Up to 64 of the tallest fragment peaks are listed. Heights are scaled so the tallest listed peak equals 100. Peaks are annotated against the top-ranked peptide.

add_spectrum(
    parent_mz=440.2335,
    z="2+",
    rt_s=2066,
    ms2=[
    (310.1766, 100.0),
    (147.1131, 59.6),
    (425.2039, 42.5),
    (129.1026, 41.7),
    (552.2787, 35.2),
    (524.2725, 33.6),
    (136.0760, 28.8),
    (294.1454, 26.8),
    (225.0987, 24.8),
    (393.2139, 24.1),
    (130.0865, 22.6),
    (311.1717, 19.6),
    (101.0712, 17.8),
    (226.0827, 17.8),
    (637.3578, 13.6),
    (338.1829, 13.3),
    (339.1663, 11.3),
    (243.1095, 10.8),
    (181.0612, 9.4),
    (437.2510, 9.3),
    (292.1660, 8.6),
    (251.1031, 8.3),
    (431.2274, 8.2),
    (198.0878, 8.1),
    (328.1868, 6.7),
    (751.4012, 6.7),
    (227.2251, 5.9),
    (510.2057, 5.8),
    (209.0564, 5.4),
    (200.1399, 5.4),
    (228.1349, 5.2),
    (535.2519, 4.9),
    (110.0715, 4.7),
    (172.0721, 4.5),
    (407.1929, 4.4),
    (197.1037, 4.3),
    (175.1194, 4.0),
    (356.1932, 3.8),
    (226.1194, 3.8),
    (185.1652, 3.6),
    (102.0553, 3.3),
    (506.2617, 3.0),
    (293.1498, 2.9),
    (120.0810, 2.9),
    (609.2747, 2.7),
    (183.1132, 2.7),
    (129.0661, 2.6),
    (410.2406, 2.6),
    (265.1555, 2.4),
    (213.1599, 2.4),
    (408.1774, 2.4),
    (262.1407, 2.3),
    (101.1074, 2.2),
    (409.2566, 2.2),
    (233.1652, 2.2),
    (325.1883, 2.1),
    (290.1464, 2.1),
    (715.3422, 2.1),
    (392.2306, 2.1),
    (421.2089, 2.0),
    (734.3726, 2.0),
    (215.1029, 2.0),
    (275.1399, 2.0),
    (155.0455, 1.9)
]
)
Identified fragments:
a1: 101.07
imm. K: 101.11
y1-H2O: 129.10
y1-NH3: 130.09
imm. Y: 136.08
y1: 147.11
int IV-CO: 185.17
int NI-CO: 200.14
int IV: 213.16
int VD: 215.10
b2-H2O: 225.10
b2-NH3: 226.08
int NI: 228.13
b2: 243.11
y2-H2O: 292.17
y2-NH3: 293.15
y2: 310.18
int IVD: 328.19
b3-H2O: 338.18
b3-NH3: 339.17
b3: 356.19
y3-H2O: 407.19
y3-NH3: 408.18
y3: 425.20
p-H2O++: 431.23
b4-H2O: 437.25
y4-H2O: 506.26
y4: 524.27
b5-H2O: 552.28
y5: 637.36
b6-H2O: 715.34
y6-NH3: 734.37
y6: 751.40
Best hit: QNIVDYK, probability 99%
PTMs: none; Molecular formula: C39H62N10O13; Calculated mass: 878.4498 Da; Mass error: +3.0 ppm; From protein: Uridylate-specific endoribonuclease (si:dkey-222f8.3, B3DK73); Order not fixed by the main ion series: none

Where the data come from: This one is from Danio rerio. The study asks how the germline-specific cap-binding protein eIF4E1b stores and represses maternal mRNAs in zebrafish. Interaction partners were identified by anti-GFP immunoprecipitation with mass spectrometry from oocytes and embryos expressing GFP-tagged eIF4E1b or eIF4E1c, with wild-type lysates as bead controls. TMT proteomics of embryo stages and proteomics of mutant gonads were also performed. Proteolytic enzyme: trypsin. How were the ions fragmented? By HCD.